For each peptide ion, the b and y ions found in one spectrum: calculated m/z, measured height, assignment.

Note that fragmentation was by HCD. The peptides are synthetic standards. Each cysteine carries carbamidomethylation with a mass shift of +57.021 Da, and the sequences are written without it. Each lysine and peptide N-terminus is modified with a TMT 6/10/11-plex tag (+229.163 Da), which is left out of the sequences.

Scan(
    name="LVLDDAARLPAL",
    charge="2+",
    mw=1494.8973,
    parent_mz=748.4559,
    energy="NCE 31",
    mz=[300.192, 343.254, 413.276, 442.323, 542.322, 555.407, 569.377, 598.864, 647.390, 670.434, 682.909, 711.451, 785.461, 826.478, 856.498, 927.535, 941.505, 1054.589, 1083.636, 1153.658],
    intensity=[43, 56, 7, 51, 67, 16, 6, 41, 5, 56, 24, 100, 87, 58, 16, 9, 18, 36, 14, 50],
    ann=["y(3)", "b(1)", "y(4)", "b(2)", "b(8)^2+", "b(3)", "y(5)", "b(9)^2+", "b(10)^2+", "b(4)", "b(11)^2+", "y(7)", "b(5)", "y(8)", "b(6)", "b(7)", "y(9)", "y(10)", "b(8)", "y(11)"]
)

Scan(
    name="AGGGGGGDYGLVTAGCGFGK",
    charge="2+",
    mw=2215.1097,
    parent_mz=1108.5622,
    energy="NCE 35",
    mz=[301.207, 358.229, 376.276, 415.250, 433.297, 472.272, 580.366, 586.315, 637.387, 643.336, 758.363, 797.418, 854.439, 921.426, 925.476, 978.448, 1026.524, 1091.532, 1125.592, 1190.600, 1238.677, 1291.648, 1295.698, 1362.685, 1419.707, 1458.761, 1687.831, 1858.896],
    intensity=[35, 8, 42, 11, 44, 7, 13, 14, 35, 8, 100, 21, 71, 24, 43, 50, 72, 68, 37, 47, 10, 18, 20, 17, 12, 28, 7, 7],
    ann=["b(1)", "b(2)", "y(1)", "b(3)", "y(2)", "b(4)", "y(3)", "b(6)", "y(4)", "b(7)", "b(8)", "y(5)", "y(6)", "b(9)", "y(7)", "b(10)", "y(8)", "b(11)", "y(9)", "b(12)", "y(10)", "b(13)", "y(11)", "b(14)", "b(15)", "y(12)", "y(15)", "y(18)"]
)

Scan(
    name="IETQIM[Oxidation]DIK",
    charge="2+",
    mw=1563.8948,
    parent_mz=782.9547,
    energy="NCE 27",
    mz=[343.254, 376.276, 472.297, 489.360, 573.345, 604.387, 701.403, 814.487, 1076.550],
    intensity=[33, 42, 33, 100, 8, 8, 17, 17, 17],
    ann=["b(1)", "y(1)", "b(2)", "y(2)", "b(3)", "y(3)", "b(4)", "b(5)", "b(7)"]
)

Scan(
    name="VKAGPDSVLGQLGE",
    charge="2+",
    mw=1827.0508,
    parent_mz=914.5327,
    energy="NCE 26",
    mz=[148.060, 205.082, 318.166, 329.239, 446.225, 503.246, 557.337, 606.871, 616.330, 663.413, 686.497, 691.924, 755.953, 757.534, 802.430, 812.495, 814.555, 841.006, 1026.635, 1071.532, 1113.667, 1212.735, 1325.819, 1382.841],
    intensity=[1, 2, 7, 3, 3, 5, 2, 14, 7, 35, 4, 13, 100, 4, 6, 99, 2, 32, 9, 1, 1, 6, 5, 2],
    ann=["y(1)", "y(2)", "y(3)", "b(1)", "y(4)", "y(5)", "b(7)^2+", "b(8)^2+", "y(6)", "b(9)^2+", "b(2)", "b(10)^2+", "b(11)^2+", "b(3)", "y(8)", "b(12)^2+", "b(4)", "b(13)^2+", "b(6)", "y(11)", "b(7)", "b(8)", "b(9)", "b(10)"]
)

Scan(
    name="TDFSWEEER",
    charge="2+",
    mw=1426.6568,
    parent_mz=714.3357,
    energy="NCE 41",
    mz=[175.119, 304.162, 331.218, 433.204, 446.245, 562.247, 593.313, 680.345, 748.326, 835.358, 866.425, 982.427, 995.467, 1097.453, 1124.510],
    intensity=[100, 86, 17, 29, 90, 10, 34, 73, 9, 15, 31, 68, 34, 13, 13],
    ann=["y(1)", "y(2)", "b(1)", "y(3)", "b(2)", "y(4)", "b(3)", "b(4)", "y(5)", "y(6)", "b(5)", "y(7)", "b(6)", "y(8)", "b(7)"]
)